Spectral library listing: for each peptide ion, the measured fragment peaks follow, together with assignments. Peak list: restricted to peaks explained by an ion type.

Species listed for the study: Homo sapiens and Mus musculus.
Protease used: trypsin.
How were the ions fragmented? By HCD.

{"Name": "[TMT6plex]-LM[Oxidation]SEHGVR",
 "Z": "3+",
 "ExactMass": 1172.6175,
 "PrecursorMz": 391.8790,
 "data": [[110.07, 82, "imm. H"], [112.09, 6, "imm. R-NH3"], [158.09, 22, "y1-NH3+"], [175.12, 63, "y1+"], [195.09, 8, "int(HG)"], [230.17, 82, "cleaved tag"], [234.64, 39, "y4++"], [274.19, 8, "y2+"], [290.15, 7, "y5-H2O++"], [294.16, 5, "int(HGV)"], [314.18, 7, "y3-NH3+"], [315.26, 23, "a1+"], [331.21, 100, "y3+"], [343.25, 57, "b1+"], [370.55, 5, "precursor-CH4SO+++"], [426.29, 24, "b2-CH4SO+"], [451.24, 7, "y4-NH3+"], [468.27, 43, "y4+"], [490.29, 13, "b2+"], [513.32, 22, "b3-CH4SO+"], [577.32, 6, "b3+"], [597.31, 6, "y5+"], [642.36, 20, "b4-CH4SO+"], [684.34, 7, "y6+"], [706.36, 5, "b4+"], [767.38, 9, "y7-CH4SO+"]]}
Estimated confidence: 99%

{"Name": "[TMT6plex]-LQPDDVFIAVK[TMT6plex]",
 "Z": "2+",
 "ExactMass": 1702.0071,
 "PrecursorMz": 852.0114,
 "data": [[120.08, 7, "imm. F"], [230.17, 100, "cleaved tag"], [315.26, 32, "a1+"], [328.11, 10, "int(PDD)"], [343.25, 68, "b1+"], [376.28, 57, "y1+"], [427.18, 7, "int(PDDV)"], [443.32, 18, "a2+"], [471.31, 86, "b2+"], [475.34, 26, "y2+"], [546.38, 44, "y3+"], [574.25, 8, "int(PDDVF)"], [659.46, 18, "y4+"], [671.88, 6, "y10-H2O++"], [683.39, 19, "b4+"], [798.42, 44, "b5+"], [806.53, 20, "y5+"], [843.49, 8, "precursor-NH3++"], [897.48, 21, "b6+"], [905.60, 19, "y6+"], [1016.57, 4, "a7+"], [1020.63, 11, "y7+"], [1044.56, 24, "b7+"], [1129.65, 3, "a8+"], [1157.64, 15, "b8+"], [1228.68, 16, "b9+"], [1232.71, 40, "y9+"], [1327.74, 7, "b10+"]]}
Estimated confidence: 99%

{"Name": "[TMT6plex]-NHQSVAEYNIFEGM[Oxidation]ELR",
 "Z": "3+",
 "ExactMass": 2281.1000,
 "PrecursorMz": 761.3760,
 "data": [[110.07, 8, "imm. H"], [120.08, 9, "imm. F"], [136.07, 22, "imm. Y"], [173.09, 9, "int(AE-CO)"], [175.12, 24, "y1+"], [201.09, 11, "int(AE)"], [230.17, 33, "cleaved tag"], [241.14, 7, "b2++"], [278.11, 10, "int(YN)"], [288.20, 23, "y2+"], [305.17, 62, "b3++"], [339.68, 71, "b4-H2O++"], [344.21, 16, "b1+"], [348.68, 100, "b4++"], [389.21, 43, "b5-H2O++"], [398.22, 34, "b5++"], [433.74, 57, "b6++"], [453.28, 11, "a2+"], [481.27, 46, "b2+"], [498.26, 72, "b7++"], [557.30, 39, "y5-CH4SO+"], [579.79, 16, "b8++"], [609.33, 24, "b3+"], [621.30, 15, "y5+"], [636.81, 9, "b9++"], [678.35, 10, "b4-H2O+"], [686.34, 33, "y6-CH4SO+"], [696.36, 21, "b4+"], [750.34, 18, "y6+"], [767.43, 12, "a5+"], [795.43, 20, "b5+"], [833.41, 60, "y7-CH4SO+"], [866.46, 18, "b6+"], [897.41, 30, "y7+"], [946.50, 21, "y8-CH4SO+"], [995.50, 20, "b7+"], [1010.50, 9, "y8+"], [1060.54, 26, "y9-CH4SO+"], [1223.59, 16, "y10-CH4SO+"], [1272.62, 10, "b9+"], [1352.65, 7, "y11-CH4SO+"], [1423.68, 10, "y12-CH4SO+"]]}
Estimated confidence: 99%

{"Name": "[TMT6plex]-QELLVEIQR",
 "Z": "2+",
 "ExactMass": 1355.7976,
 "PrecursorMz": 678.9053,
 "data": [[158.09, 9, "y1-NH3+"], [175.12, 78, "y1+"], [229.12, 7, "int(VE)"], [230.17, 100, "cleaved tag"], [242.15, 8, "int(IQ)"], [286.15, 27, "y2-NH3+"], [303.18, 12, "y2+"], [330.23, 26, "a1+"], [358.23, 46, "b1+"], [399.23, 10, "y3-NH3+"], [416.26, 46, "y3+"], [455.29, 6, "int(ELLV)"], [459.28, 13, "a2+"], [487.27, 55, "b2+"], [545.30, 11, "y4+"], [572.36, 6, "a3+"], [600.36, 60, "b3+"], [644.37, 18, "y5+"], [669.90, 9, "precursor-H2O++"], [670.39, 25, "precursor-NH3++"], [713.44, 87, "b4+"], [757.46, 20, "y6+"], [812.51, 54, "b5+"], [870.54, 38, "y7+"], [913.55, 6, "a6+"], [941.55, 93, "b6+"], [999.58, 40, "y8+"], [1054.63, 15, "b7+"]]}
Estimated confidence: 99%